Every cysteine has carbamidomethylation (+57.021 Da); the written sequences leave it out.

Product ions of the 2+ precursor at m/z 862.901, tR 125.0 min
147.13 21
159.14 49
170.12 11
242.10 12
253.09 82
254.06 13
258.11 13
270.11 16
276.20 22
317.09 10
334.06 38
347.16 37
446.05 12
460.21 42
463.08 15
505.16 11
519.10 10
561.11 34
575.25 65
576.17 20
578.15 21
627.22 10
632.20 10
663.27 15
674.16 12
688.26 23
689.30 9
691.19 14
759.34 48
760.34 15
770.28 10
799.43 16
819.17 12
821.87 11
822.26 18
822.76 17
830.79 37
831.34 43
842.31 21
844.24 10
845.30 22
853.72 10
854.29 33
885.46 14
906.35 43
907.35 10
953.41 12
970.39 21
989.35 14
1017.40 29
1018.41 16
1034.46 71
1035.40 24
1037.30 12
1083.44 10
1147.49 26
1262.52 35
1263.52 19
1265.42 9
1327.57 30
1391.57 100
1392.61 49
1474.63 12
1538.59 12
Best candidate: WM[Oxidation]EDIQM[Oxidation]AIDLAEK
Estimated probability: 0.99
Not ruled out: none in contention
Theoretical neutral mass: 1723.7797 Da | Explained intensity: 62% | Cleavages seen: 13 of 13 | Organism: Mus musculus
Assignments: 147.13 [y1] | 258.11 [y2-H2O] | 276.20 [y2] | 334.06 [b2] | 347.16 [y3] | 446.05 [b3-NH3] | 460.21 [y4] | 463.08 [b3] | 575.25 [y5] | 576.17 [y5 M+1] | 578.15 [b4] | 663.27 [a5] | 674.16 [b5-NH3] | 688.26 [y6] | 689.30 [y6 M+1] | 691.19 [b5] | 759.34 [y7] | 760.34 [y7 M+1] | 770.28 [y13++] | 819.17 [b6] | 854.29 [p-H2O++] | 906.35 [y8] | 907.35 [y8 M+1] | 1017.40 [y9-NH3] | 1018.41 [y9-NH3 M+1] | 1034.46 [y9] | 1035.40 [y9 M+1] | 1037.30 [b8] | 1147.49 [y10] | 1262.52 [y11] | 1263.52 [y11 M+1] | 1265.42 [b10] | 1391.57 [y12] | 1392.61 [y12 M+1] | 1538.59 [y13]

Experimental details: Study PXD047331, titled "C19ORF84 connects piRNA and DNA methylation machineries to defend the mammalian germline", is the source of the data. Sample from Mus musculus. Protease used: trypsin. These are HCD spectra acquired on Orbitrap Fusion Lumos. Fragments were measured at unit resolution, so match them within 0.5 m/z.